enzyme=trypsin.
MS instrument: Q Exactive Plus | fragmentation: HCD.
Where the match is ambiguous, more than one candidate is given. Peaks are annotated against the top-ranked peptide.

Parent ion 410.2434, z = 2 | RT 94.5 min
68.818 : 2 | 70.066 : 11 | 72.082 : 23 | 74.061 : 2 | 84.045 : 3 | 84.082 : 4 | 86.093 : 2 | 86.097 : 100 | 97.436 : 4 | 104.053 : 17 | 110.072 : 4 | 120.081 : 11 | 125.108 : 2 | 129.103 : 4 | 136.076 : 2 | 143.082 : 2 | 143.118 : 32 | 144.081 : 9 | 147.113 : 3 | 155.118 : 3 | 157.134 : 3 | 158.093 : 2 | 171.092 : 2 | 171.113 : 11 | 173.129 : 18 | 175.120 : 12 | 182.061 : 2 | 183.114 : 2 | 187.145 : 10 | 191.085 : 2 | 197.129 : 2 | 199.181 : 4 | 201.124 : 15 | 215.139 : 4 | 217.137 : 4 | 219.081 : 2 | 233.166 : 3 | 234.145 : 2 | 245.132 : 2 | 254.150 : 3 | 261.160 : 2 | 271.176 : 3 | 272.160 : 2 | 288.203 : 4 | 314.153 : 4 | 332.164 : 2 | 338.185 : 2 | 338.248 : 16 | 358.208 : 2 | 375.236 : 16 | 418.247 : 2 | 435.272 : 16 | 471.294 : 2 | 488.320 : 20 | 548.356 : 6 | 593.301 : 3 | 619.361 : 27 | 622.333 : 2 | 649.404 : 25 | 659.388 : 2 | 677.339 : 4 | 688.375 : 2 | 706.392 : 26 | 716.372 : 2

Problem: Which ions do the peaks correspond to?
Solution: 175.12: y1, 288.20: y2, 375.24: y3, 488.32: y4, 619.36: y5, 706.39: y6, 201.12: b2, 332.16: b3, 158.09: y1-NH3, 271.18: y2-NH3, 358.21: y3-NH3, 471.29: y4-NH3, 183.11: b2-H2O, 314.15: b3-H2O, 173.13: a2, 191.09: internal SM-CO, 217.14: internal ML-CO, 219.08: internal SM, 245.13: internal ML, 86.10: immonium L/I, 104.05: immonium M

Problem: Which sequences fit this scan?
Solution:
1. LSMLSIR (prob. 0.95)
Likely co-fragmented peptide: AVTIFIR/2 at m/z 410.26, with 171.11: b2, 272.16: b3, 435.27: y3, 548.36: y4, 649.40: y5